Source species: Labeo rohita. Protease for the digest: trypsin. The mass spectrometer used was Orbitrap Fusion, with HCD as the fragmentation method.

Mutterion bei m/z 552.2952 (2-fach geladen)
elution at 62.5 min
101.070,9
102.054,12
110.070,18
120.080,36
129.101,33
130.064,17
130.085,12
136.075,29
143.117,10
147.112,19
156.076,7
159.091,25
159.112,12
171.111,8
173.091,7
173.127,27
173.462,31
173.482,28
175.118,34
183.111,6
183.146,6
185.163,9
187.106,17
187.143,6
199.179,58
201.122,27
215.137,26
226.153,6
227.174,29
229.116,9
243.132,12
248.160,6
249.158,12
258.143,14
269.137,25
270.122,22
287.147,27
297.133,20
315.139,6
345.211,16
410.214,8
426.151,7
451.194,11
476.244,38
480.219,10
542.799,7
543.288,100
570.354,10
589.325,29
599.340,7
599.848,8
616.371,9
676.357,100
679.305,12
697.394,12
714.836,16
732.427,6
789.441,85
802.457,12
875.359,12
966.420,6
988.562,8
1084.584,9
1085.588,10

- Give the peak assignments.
  175.118 y1 +R | 476.244 y4 +TAE | 589.325 y5 +L | 676.357 y6 +S | 789.441 y7 +L | 315.139 b2 +QW | 297.133 b2-H2O | 410.214 b3-H2O | 101.070 a1 | 287.147 a2 | 543.288 parent-H2O++ | 102.054 immonium E | 159.091 immonium W

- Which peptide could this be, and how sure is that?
  QWLSLTAER
Estimated probability: 99%
Competing matches: none in contention

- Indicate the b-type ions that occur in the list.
  b2.

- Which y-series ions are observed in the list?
  y1, y4, y5, y6 and y7.

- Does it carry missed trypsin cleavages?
  Missed sites: 0.